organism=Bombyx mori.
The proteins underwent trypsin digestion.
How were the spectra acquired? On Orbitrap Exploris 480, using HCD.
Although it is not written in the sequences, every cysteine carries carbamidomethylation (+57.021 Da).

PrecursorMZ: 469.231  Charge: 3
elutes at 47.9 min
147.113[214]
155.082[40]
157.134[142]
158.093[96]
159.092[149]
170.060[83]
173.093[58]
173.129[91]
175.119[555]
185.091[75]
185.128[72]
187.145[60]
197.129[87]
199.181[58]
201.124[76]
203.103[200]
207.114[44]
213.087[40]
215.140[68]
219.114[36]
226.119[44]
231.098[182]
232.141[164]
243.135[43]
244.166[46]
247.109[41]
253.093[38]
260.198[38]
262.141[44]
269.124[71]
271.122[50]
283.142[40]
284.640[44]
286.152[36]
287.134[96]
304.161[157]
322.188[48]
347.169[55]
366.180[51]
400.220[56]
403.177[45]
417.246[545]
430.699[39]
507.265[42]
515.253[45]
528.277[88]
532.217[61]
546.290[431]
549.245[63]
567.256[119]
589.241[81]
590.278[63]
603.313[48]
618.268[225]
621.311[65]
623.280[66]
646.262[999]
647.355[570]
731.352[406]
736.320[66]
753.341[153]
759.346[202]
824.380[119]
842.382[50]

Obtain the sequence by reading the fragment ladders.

At charge 3+, a precursor m/z of 469.231 gives a neutral mass of 1404.671 Da.

y series (read from the C-terminus; start 19.018, water plus a proton):
y1 175.119: +156.101 = R
y2 304.161: +129.042 = E
y3 417.246: +113.085 = L/I
y4 546.290: +129.044 = E
Step from the last y ion to MH+: 859.39 = an unassigned stretch

b ladder, read from the N-terminal end, beginning with a proton (1.007):
b? 403.177: +402.170 = an unassigned stretch
b? 532.217: +129.040 = E
b? 589.241: +57.024 = G
b? 646.262: +57.021 = G
b? 759.346: +113.084 = L/I

Across the two ladders, b 759.346 to the complement of y 546.290: 101.05 = T

Result: [gap 402.170]EGGLTELER, incomplete where a mass is shown. Each L may be isoleucine.

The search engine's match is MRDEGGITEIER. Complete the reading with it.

MRD accounts for the 402.170 gap (calc. 402.169).
The peptide's calculated mass is 1404.667 Da.

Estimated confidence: confident
Fragment ions: y1-NH3 = 158.093, y1 = 175.119, internal-IT-CO = 187.145, internal-IT-H2O = 197.129, internal-TE-CO = 203.103, internal-TE-H2O = 213.087, internal-IT = 215.140, internal-TE = 231.098, internal-EI = 243.135, b2-NH3 = 271.122, y2-H2O = 286.152, y2-NH3 = 287.134, y2 = 304.161, y3-NH3 = 400.220, b3 = 403.177, y3 = 417.246, b8(2+) = 430.699, y4-H2O = 528.277, b4 = 532.217, y4 = 546.290, b5 = 589.241, a6 = 618.268, b6 = 646.262, a7 = 731.352, b7 = 759.346, b8-H2O = 842.382